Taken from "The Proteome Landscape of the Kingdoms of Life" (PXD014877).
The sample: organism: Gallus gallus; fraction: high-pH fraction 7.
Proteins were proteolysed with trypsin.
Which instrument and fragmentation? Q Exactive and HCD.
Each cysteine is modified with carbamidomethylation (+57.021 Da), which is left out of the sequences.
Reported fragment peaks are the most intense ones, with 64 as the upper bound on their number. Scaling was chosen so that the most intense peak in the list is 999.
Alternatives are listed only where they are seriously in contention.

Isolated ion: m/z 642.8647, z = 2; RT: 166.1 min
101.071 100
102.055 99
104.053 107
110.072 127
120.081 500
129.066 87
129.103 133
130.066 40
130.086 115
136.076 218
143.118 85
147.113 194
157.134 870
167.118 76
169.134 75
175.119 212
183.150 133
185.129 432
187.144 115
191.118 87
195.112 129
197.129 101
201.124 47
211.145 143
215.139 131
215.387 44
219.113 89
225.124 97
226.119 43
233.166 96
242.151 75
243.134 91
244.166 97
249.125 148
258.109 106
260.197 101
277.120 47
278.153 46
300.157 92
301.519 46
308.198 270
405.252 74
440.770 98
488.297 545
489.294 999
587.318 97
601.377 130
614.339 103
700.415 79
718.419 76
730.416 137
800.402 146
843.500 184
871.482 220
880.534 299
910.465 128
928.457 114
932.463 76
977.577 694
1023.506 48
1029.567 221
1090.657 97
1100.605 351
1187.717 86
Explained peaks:
102.055 → imm. E
104.053 → imm. M
129.103 → y1-H2O
130.086 → y1-NH3
147.113 → y1
157.134 → a2
167.118 → b2-H2O
185.129 → b2
242.151 → internal-IAG
258.109 → internal-AGE
260.197 → y2
300.157 → internal-GEL
601.377 → y5
730.416 → y6
843.500 → y7
1029.567 → y9
1100.605 → y10
Rank 1: AIAGELELPMLK [99%]
Modifications: none | Matched intensity: 32% | Backbone bonds with an ion: 7 of 11 | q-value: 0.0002 | Protein match: Nuclear valosin-containing protein-like (NVL, A0A8V0YYD7) | Position in protein: 311-322 | Precursor neutral mass: 1283.715 Da